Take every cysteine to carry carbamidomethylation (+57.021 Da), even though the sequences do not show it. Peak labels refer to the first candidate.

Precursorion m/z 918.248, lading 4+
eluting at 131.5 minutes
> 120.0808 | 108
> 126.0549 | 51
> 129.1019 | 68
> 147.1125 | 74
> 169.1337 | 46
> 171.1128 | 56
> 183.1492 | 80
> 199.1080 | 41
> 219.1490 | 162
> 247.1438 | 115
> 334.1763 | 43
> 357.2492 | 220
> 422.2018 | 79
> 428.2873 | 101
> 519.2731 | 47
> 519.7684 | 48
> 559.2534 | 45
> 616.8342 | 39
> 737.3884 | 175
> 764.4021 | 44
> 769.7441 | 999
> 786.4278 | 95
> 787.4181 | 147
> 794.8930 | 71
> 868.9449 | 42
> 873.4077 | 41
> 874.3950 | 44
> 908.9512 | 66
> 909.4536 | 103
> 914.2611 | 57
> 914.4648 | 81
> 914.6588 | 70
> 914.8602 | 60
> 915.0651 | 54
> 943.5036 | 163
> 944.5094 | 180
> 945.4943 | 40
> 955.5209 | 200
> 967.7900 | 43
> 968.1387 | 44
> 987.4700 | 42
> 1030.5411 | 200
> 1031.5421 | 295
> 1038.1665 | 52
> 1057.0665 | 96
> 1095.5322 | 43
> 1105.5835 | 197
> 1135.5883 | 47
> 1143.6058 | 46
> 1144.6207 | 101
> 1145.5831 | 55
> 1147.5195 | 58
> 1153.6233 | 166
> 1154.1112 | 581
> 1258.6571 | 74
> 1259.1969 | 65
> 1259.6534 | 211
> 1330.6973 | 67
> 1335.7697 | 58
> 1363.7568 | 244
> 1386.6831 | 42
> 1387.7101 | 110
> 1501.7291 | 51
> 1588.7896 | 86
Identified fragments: 129.10 y1-H2O; 147.11 y1; 171.11 internal LG; 199.11 internal PT; 357.25 y3; 616.83 b12-H2O^2+; 737.39 y22^3+; 769.74 y23^3+; 786.43 y16^2+; 955.52 b9; 1057.07 y21^2+; 1105.58 y22^2+; 1153.62 b11; 1154.11 y23^2+; 1335.77 a13; 1363.76 b13
Best candidate: RLLEGSLGEPTPLPPPTSQQPPVGAPHRASGTSPLK
Probability correct: 0.60
Measured neutral mass: 3668.963 Da

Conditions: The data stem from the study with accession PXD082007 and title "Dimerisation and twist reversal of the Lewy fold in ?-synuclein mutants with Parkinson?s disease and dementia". Sample source (organism): Homo sapiens. Conditions of this sample: material: brain; extract: sarkosyl-insoluble fraction; method: label-free LC-MS/MS, Q Exactive Plus. Digested with trypsin. Fragmentation used: HCD.